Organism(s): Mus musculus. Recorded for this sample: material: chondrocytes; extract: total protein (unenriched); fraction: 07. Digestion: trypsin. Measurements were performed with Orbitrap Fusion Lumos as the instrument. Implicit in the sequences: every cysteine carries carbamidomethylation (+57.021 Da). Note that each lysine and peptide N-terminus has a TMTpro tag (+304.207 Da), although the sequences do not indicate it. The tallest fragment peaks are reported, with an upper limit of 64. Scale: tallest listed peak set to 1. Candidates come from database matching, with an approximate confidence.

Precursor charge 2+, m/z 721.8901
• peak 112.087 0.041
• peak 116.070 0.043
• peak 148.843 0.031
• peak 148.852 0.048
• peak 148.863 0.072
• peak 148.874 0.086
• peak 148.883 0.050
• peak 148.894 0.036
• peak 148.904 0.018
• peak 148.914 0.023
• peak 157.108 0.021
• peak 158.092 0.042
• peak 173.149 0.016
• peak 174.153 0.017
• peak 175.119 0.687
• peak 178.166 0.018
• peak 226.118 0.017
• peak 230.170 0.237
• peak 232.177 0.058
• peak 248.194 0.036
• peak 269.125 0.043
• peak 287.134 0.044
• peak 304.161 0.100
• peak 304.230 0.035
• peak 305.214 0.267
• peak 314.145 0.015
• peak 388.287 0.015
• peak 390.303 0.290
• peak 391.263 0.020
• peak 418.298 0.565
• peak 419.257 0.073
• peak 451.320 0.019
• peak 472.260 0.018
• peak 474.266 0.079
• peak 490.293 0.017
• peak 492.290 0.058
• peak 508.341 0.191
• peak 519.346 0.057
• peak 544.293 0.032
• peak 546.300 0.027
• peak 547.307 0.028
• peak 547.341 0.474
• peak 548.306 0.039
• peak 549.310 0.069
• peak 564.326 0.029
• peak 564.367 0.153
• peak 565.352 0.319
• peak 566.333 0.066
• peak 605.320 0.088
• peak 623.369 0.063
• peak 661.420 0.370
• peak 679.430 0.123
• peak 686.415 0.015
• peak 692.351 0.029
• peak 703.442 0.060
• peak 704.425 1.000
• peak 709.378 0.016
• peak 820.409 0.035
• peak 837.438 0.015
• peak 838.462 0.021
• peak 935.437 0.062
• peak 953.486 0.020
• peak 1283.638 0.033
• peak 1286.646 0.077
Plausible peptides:
* NADSQN(+0.98)GK 0.90
Chemical formula: C47[13C]14H101N13[15N]4O22; Calculated mass: 1441.7658 Da; Precursor mass error: -0.1 ppm; Backbone bonds with an ion: 7 of 7; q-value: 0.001; Protein's organism: Mus musculus; Neutral mass: 1441.766 Da
Identified fragments:
451.320 y1
508.341 y2
623.369 y3
838.462 y5
953.486 y6
419.257 b1
490.293 b2
605.320 b3
692.351 b4
820.409 b5
935.437 b6
391.263 a1
305.214 whole tag